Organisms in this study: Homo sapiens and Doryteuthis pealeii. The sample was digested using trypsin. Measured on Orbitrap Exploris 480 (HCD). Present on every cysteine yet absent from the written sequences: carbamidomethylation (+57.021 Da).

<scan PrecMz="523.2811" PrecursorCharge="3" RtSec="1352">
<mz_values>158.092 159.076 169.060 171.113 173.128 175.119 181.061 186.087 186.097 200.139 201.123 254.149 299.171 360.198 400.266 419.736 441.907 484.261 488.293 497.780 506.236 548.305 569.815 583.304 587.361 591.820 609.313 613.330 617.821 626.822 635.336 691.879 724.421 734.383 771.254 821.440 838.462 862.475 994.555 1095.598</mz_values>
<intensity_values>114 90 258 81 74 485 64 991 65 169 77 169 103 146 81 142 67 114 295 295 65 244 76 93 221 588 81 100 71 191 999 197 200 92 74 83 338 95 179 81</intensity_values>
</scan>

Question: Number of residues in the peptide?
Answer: The peptide has 15 residues.

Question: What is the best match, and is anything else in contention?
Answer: ANISSTGVNHVKANR [99%]

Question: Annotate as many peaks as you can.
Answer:
- 635.336: y12^2
- 186.087: b2
- 591.820: y11^2
- 175.119: y1
- 838.462: y7
- 488.293: y4
- 497.780: y9^2
- 169.060: b2-NH3
- 548.305: y10^2
- 587.361: y5
- 724.421: y6
- 691.879: y13^2
- 626.822: y12-NH3^2
- 994.555: y9
- 200.139: int KA
- 360.198: y3
- 419.736: y7^2
- 158.092: a2
- 299.171: b3
- 583.304: y11-NH3^2
- 159.076: int TG
- 821.440: y7-NH3
- 1095.598: y10
- 201.123: int IS
- 173.128: int IS-CO

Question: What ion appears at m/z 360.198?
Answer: For m/z 360.198, the assignment is y3: the last 3 residues (ANR), charge 1+.

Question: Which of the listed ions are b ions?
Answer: b2 and b3.

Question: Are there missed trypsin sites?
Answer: 1 (after K12).